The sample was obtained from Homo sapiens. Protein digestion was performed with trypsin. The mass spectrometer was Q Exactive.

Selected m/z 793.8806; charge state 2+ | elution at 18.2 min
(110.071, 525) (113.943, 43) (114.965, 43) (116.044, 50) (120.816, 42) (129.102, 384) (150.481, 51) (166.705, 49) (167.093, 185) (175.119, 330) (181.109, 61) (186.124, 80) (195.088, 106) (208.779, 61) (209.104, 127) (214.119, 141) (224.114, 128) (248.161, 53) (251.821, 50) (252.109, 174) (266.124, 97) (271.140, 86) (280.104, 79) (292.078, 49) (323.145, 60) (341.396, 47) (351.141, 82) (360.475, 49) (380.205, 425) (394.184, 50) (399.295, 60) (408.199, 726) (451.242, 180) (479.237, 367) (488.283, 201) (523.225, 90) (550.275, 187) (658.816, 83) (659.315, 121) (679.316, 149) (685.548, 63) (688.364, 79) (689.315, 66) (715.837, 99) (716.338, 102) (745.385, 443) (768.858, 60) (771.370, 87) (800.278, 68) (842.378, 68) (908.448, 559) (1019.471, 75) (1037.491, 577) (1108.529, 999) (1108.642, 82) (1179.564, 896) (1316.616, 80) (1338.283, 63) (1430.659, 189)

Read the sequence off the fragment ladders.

From precursor m/z 793.8806 and charge 2+, the neutral mass comes to 1585.747 Da.

y series | from C-terminus | start H2O + H+ (19.018):
y1 175.119: +156.101 = R
y? 488.283: +313.164 = a stretch of undetermined residues
y? 688.364: +200.081 = a gap (could be A + E, in either order)
y? 745.385: +57.021 = G
y? 908.448: +163.063 = Y
y? 1037.491: +129.043 = E
y? 1108.529: +71.038 = A
y? 1179.564: +71.035 = A
y? 1316.616: +137.052 = H
y? 1430.659: +114.043 = a mass that would fit N, or G + G
Step from the last y ion to MH+: 156.09 = V with the terminal +57.02

The b series is read from the N-terminus and starts from a proton (1.007):
b2 214.119: +213.112 = a gap (could be G + R, or N + V, in either order)
b3 271.140: +57.021 = G
b4 408.199: +137.059 = H
b5 479.237: +71.038 = A
b6 550.275: +71.038 = A
b7 679.316: +129.041 = E
b8 842.378: +163.062 = Y

b 214.119 plus y 1430.659 differs from the neutral mass plus two protons by 57.02 = G

From these steps alone: (cam)-VGGHAAEYG[200.081 Da][313.164 Da]R.

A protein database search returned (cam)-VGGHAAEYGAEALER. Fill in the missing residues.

200.081 = AE (calculated 200.080)
313.164 = ALE (calculated 313.164)
Whole peptide: calculated 1585.748 Da, measured 1585.747.

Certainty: 90%
Annotation:
m/z 110.071: H immonium
m/z 129.102: a1
m/z 167.093: int(GH-CO)
m/z 175.119: y1
m/z 181.109: int(HA-CO)
m/z 186.124: a2
m/z 195.088: int(GH)
m/z 209.104: int(HA)
m/z 214.119: b2
m/z 252.109: int(GGH)
m/z 266.124: int(GHA)
m/z 271.140: b3
m/z 323.145: int(GGHA)
m/z 380.205: a4
m/z 408.199: b4
m/z 451.242: a5
m/z 479.237: b5
m/z 488.283: y4
m/z 550.275: b6
m/z 658.816: y12 2+
m/z 659.315: y12 2+ 13C
m/z 679.316: b7
m/z 688.364: y6
m/z 715.837: y14 2+
m/z 716.338: y14 2+ 13C
m/z 745.385: y7
m/z 842.378: b8
m/z 908.448: y8
m/z 1019.471: y9-H2O
m/z 1037.491: y9
m/z 1108.529: y10
m/z 1179.564: y11
m/z 1316.616: y12
m/z 1430.659: y14